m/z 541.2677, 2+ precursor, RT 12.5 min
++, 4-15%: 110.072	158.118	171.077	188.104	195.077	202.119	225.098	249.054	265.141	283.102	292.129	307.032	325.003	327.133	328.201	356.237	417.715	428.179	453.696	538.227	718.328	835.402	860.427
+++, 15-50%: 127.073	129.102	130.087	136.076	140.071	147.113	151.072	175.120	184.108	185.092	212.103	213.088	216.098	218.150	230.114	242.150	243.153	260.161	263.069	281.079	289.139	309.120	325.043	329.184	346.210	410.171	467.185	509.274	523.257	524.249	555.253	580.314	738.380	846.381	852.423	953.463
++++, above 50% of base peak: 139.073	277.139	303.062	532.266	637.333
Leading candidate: QTNTGAYQAK
Chance of being right: 0.99
Elemental formula: C45H72N14O17 | Mass error: +0.8 ppm | Matched intensity: 46% | Bonds covered: 9 of 9 | From protein: Dolichyl-diphosphooligosaccharide--protein glycosyltransferase 48 kDa subunit (Ost48, Q24319) | Position in protein: 353-362 | Taxon: Drosophila melanogaster | Order not shown by the fragments: none
Assignments: y1-H2O+ (129.102) | y1-NH3+ (130.087) | imm Y (136.076) | y1+ (147.113) | TN-CO internal (188.104) | a2+ (202.119) | b2-H2O+ (212.103) | b2-NH3+ (213.088) | TN internal (216.098) | y2+ (218.150) | b2+ (230.114) | YQ internal (292.129) | b3-NH3+ (327.133) | y3-H2O+ (328.201) | y3-NH3+ (329.184) | y3+ (346.210) | y8-H2O++ (417.715) | b4-NH3+ (428.179) | y4+ (509.274) | precursor-H2O++ (532.266) | b6-H2O+ (555.253) | y5+ (580.314) | y6+ (637.333) | y7+ (738.380) | y8-NH3+ (835.402) | b8-H2O+ (846.381) | y8+ (852.423) | y9+ (953.463)

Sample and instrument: Sample source (organism): Drosophila melanogaster. The study asks how the ER protein Gore-tex/Osiris23 (Gox) drives nanopore formation in Drosophila olfactory hair cuticle through ER-phagy and endocytosis. Affinity purification mass spectrometry of tagged Gox expressed in S2 cells was used to find interacting proteins, and a PTM analysis mapped Gox ubiquitination sites. Experimental condition: strain: Schneider 2 (S2) cells; material: cultured cells; medium: Sf-900II serum-free medium. Cleavage enzyme: trypsin.